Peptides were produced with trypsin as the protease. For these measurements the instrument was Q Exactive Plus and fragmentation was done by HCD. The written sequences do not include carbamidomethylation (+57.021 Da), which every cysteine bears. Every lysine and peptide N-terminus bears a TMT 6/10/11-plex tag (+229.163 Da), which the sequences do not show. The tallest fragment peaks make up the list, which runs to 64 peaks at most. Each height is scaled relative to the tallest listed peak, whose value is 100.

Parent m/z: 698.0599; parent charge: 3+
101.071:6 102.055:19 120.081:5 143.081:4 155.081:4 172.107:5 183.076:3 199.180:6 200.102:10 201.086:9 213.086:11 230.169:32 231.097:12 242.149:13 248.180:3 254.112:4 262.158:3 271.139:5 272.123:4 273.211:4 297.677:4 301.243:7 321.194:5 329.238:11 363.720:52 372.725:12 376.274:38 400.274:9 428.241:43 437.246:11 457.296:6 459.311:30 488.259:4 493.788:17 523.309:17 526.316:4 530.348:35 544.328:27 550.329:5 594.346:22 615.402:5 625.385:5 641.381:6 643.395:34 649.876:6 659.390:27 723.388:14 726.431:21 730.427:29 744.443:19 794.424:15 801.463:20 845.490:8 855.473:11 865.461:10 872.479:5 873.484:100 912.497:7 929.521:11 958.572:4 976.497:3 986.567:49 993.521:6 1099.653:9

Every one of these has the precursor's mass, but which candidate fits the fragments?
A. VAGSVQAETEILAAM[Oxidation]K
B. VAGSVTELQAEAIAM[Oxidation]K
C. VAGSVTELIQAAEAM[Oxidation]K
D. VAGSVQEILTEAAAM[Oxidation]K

VAGSVTELIQAAEAM[Oxidation]K, option C. Matches (b and y ions) = 10 for A, 13 for B, 18 for C and 11 for D.

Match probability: 0.99
Matched peaks:
imm(Q)	101.071
imm(E)	102.055
AA internal	143.081
QA-CO internal	172.107
AE-H2O internal	183.076
QA internal	200.102
AE internal	201.086
TE-H2O internal	213.086
intact tag	230.169
TE internal	231.097
IQ internal	242.149
AAE-H2O internal	254.112
y2^2	262.158
QAA internal	271.139
AAE internal	272.123
y3^2	297.677
a1	301.243
b1	329.238
y1	376.274
b2	400.274
b3	457.296
y2-CH4SO	459.311
y7-H2O^2	488.259
y2	523.309
b4-H2O	526.316
y3-CH4SO	530.348
b4	544.328
y3	594.346
a5	615.402
b5-H2O	625.385
b5	643.395
y4-CH4SO	659.390
y4	723.388
b6-H2O	726.431
y5-CH4SO	730.427
b6	744.443
y5	794.424
y6-CH4SO	801.463
a7	845.490
b7-H2O	855.473
y6	865.461
b7	873.484
y7-CH4SO	929.521
a8	958.572
y7-NH3	976.497
b8	986.567
y7	993.521
b9	1099.653